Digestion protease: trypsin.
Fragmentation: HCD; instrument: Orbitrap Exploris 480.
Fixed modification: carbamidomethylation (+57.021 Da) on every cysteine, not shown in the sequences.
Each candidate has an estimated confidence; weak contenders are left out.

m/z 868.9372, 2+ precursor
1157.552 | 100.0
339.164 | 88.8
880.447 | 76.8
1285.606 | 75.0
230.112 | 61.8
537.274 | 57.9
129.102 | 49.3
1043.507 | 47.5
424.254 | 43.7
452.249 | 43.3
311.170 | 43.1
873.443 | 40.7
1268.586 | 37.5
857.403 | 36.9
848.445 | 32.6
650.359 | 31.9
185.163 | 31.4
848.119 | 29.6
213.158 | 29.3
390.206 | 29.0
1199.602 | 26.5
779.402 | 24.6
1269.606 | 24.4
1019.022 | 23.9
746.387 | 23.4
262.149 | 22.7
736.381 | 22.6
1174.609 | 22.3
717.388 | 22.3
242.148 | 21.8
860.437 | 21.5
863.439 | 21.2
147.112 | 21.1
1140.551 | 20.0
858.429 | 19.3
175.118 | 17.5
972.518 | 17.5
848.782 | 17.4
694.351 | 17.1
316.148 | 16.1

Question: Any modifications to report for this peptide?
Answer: Yes, it is modified: cyclisation to pyroglutamate on the N-terminus.

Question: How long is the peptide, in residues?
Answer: Peptide length = 14 residues.

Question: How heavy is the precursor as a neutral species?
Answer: Multiplying (m/z − 1.00728) by 2 gives a neutral mass of 1735.860 Da.

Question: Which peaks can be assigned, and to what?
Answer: 175.118: y(1), 242.148: int(IQ), 262.149: y(2), 311.170: a(3), 339.164: b(3), 390.206: y(3), 424.254: a(4), 452.249: b(4), 537.274: y(4), 650.359: y(5), 694.351: b(6), 779.402: y(6), 857.403: b(7), 880.447: y(7), 1043.507: y(8), 1157.552: y(9), 1268.586: y(10)-NH3, 1285.606: y(10)

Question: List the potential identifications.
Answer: [Gln->pyro-Glu]-QNLIQNYTELFQSR [0.99]

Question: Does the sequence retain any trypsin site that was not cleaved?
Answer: Zero.

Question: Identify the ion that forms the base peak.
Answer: What appears at m/z 1157.552 is y(9), namely the last 9 residues (NYTELFQSR), charge 1+.

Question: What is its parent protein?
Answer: DUF3829 domain-containing protein (BILFYP9_00013, A0A6N2QV10, Bacteroides intestinalis), residues 106 to 119; number of other genes with the same peptide: 4.

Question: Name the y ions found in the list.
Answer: y1, y2, y3, y4, y5, y6, y7, y8, y9 and y10.